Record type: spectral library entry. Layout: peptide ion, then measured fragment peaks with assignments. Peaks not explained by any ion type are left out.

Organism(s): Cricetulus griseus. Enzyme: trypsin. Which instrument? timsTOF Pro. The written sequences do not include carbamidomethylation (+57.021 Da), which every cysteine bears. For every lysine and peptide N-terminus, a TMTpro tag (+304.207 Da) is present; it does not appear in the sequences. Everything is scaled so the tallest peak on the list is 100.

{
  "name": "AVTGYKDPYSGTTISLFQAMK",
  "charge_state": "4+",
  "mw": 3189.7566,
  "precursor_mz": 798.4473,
  "ions": [[120.082, 76, "immonium F"], [136.077, 61, "immonium Y"], [451.318, 28, "y1"], [582.361, 40, "y2"], [653.395, 45, "y3"], [764.428, 13, "y4-NH3"], [781.454, 27, "y4"], [915.994, 9, "b12-H2O++"], [928.520, 19, "y5"], [1228.750, 47, "b6"], [1343.779, 100, "b7"], [1603.898, 56, "b9"], [1690.934, 19, "b10"], [1747.944, 35, "b11"], [1848.998, 37, "b12"], [1932.039, 46, "b13-H2O"], [1950.043, 36, "b13"], [2063.134, 18, "b14"], [2132.149, 25, "b15-H2O"]]
}
Confidence: secure